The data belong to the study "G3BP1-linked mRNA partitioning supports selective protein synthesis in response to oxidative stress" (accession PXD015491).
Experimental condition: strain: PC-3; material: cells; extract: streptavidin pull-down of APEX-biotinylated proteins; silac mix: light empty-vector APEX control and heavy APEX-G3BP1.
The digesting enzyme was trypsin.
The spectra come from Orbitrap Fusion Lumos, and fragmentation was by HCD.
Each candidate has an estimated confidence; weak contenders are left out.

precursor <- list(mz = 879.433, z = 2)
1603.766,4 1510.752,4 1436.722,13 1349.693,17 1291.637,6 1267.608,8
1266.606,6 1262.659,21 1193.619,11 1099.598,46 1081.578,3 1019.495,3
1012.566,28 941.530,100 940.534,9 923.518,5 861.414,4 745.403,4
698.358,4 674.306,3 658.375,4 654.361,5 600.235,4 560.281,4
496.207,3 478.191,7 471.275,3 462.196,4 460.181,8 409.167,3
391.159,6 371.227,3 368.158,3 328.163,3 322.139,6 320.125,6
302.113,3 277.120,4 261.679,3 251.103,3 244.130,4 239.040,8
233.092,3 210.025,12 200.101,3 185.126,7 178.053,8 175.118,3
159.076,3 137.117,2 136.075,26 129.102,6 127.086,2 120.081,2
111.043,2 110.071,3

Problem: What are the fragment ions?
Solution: [(185.126, "y_1 +R[Label:13C(6)15N(4)]"), (371.227, "y_3 +SV"), (658.375, "y_6 +SSL"), (745.403, "y_7 +S"), (941.530, "y_9 +PV"), (1012.566, "y_10 +A"), (1099.598, "y_11 +S"), (1262.659, "y_12 +Y"), (1349.693, "y_13 +S"), (1436.722, "y_14 +S"), (159.076, "b_2 +SA"), (322.139, "b_3 +Y"), (409.167, "b_4 +S"), (496.207, "b_5 +S"), (923.518, "y_9-H2O"), (1081.578, "y_11-H2O"), (391.159, "b_4-H2O"), (478.191, "b_5-H2O"), (233.092, "internal-YS-H2O"), (251.103, "internal-YS"), (136.075, "Y immonium")]

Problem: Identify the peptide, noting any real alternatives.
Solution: SAYSSYSAPVSSSLSVR[Label:13C(6)15N(4)] (prob. 0.99)

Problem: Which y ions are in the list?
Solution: y1, y3, y6, y7, y9, y10, y11, y12, y13 and y14.

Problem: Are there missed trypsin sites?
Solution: None were missed.

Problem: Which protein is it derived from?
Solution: Neurofilament light polypeptide (NEFL, P07196), residues 38 to 54.

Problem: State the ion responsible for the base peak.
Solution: m/z 941.530 corresponds to y_9, i.e. the last 9 residues (PVSSSLSVR), charge 1+.